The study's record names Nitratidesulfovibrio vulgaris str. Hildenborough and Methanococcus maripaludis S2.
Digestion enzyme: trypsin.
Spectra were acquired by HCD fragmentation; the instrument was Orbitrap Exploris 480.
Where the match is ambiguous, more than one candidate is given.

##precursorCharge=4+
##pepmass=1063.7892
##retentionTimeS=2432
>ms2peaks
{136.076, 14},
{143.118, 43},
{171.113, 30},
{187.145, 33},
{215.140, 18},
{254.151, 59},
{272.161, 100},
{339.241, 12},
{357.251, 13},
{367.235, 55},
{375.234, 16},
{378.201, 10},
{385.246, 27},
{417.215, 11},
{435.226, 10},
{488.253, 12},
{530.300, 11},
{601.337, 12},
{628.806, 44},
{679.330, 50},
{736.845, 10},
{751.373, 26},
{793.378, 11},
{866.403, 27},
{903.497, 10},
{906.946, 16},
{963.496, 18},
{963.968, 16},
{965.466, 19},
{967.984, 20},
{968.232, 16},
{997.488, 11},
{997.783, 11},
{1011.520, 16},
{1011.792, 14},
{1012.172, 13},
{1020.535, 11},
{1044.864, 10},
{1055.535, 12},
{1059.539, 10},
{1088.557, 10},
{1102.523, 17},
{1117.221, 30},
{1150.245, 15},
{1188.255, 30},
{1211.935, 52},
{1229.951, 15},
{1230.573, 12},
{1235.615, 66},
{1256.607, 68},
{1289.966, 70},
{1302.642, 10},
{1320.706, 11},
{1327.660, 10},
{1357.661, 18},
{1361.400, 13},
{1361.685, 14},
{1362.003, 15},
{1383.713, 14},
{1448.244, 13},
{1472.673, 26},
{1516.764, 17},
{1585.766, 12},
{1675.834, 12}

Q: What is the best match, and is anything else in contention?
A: GITIYAANVSMVHEYSGKEYLINLIDTPGHVDFGGDVTR (firm, 99%)

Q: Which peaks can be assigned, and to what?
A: 375.234 is y3 +VTR | 751.373 is y7 | 866.403 is y8 +D | 965.466 is y9 +V | 1102.523 is y10 +H | 1256.607 is y12 +PG | 628.806 is y12^2 | 1357.661 is y13 +T | 679.330 is y13^2 | 1472.673 is y14 +D | 736.845 is y14^2 | 1585.766 is y15 +I | 793.378 is y15^2 | 906.946 is y17^2 +NL | 963.496 is y18^2 +I | 1383.713 is y25^2 | 1516.764 is y27^2 +HE | 1117.221 is y30^3 +SMV | 1150.245 is y31^3 +V | 1188.255 is y32^3 +N | 1211.935 is y33^3 +A | 1235.615 is y34^3 +A | 1289.966 is y35^3 +Y | 1327.660 is y36^3 +I | 171.113 is b2 +GI | 272.161 is b3 +T | 385.246 is b4 +I | 903.497 is b9 | 1448.244 is b26^2 | 1011.520 is y19-NH3^2 | 254.151 is b3-H2O | 367.235 is b4-H2O | 530.300 is b5-H2O | 601.337 is b6-H2O | 143.118 is a2 | 357.251 is a4 | 1059.539 is parent-NH3^4 | 187.145 is internal IT-CO | 215.140 is internal IT | 378.201 is internal TIY | 417.215 is internal VSMV | 136.076 is immonium Y

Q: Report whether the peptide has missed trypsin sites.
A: Uncut after K18; total 1.

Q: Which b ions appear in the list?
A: b2, b3, b4, b9 and b26.

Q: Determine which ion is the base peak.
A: The ion observed at m/z 272.161 is b3. It represents the first 3 residues (GIT), charge 1+.

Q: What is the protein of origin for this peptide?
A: Elongation factor 2 (fusA, Q6LXI2, Methanococcus maripaludis), residues 69 to 107.